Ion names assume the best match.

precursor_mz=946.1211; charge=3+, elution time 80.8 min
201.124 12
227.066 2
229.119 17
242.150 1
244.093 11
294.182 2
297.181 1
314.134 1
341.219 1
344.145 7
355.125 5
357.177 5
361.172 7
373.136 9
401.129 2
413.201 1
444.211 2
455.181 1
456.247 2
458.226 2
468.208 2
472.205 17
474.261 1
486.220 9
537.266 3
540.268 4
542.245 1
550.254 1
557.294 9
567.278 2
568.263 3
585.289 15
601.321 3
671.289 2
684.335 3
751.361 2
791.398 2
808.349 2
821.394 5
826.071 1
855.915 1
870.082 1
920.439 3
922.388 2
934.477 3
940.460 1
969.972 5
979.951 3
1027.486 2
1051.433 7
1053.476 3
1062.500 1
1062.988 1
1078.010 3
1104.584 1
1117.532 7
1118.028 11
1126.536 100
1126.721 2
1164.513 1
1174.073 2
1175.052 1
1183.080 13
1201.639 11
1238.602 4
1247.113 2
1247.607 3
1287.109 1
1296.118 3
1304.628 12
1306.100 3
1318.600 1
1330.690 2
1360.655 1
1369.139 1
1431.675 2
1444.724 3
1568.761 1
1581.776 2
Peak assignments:
mz,ion
201.12,a2
229.12,b2
242.15,int. QL
244.09,int. DQ
294.18,y2
314.13,int. PTD
344.15,b3
355.13,int. EDQ-H2O
357.18,int. DQL
373.14,int. EDQ
413.20,int. PTDV
444.21,a4
455.18,b4-NH3
472.21,b4
486.22,int. EDQL
537.27,y4
542.25,int. PTDVE
557.29,a5
567.28,b5-H2O
568.26,b5-NH3
585.29,b5
601.32,y10++
671.29,int. PTDVEE
684.34,y5
791.40,y13++
821.39,y6
855.92,y14++
870.08,y22+++
920.44,y15++
934.48,y7
969.97,y16++
1027.49,y17++
1078.01,y18++
1104.58,y9
1117.53,y19-H2O++
1118.03,y19-NH3++
1126.54,b10
1174.07,y20-H2O++
1183.08,y20++
1201.64,y10
1238.60,y21-NH3++
1247.11,y21++
1247.61,y21++ isotope
1296.12,y22-NH3++
1304.63,y22++
1330.69,y11
1369.14,y23++
1444.72,y12
1581.78,y13
Sequence: VEDQLPTDVEEHNEPGLLHFNEFK
Match confidence: 0.99
Could also be: -
PTMs: none
Theoretical neutral mass: 2835.3352 Da
Explained intensity: 84%
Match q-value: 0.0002
Protein: Basement membrane-specific heparan sulfate proteoglycan core protein (WBGene00099475, A0A8R1YA67)
Measured neutral mass: 2835.341 Da
Stretches of unproven order: G16-L17, N21-E22, F23-K24

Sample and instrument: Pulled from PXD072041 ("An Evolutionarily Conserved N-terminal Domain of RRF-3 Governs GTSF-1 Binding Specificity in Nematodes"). The study's record names Caenorhabditis briggsae and Pristionchus pacificus. The sample: material: whole animals (gravid adults); genotype: wild type; treatment: IgG control (rabbit IgG); time: adult; extract: immunoprecipitation. The proteins underwent trypsin digestion. MS/MS on Q Exactive Plus, fragmentation by HCD.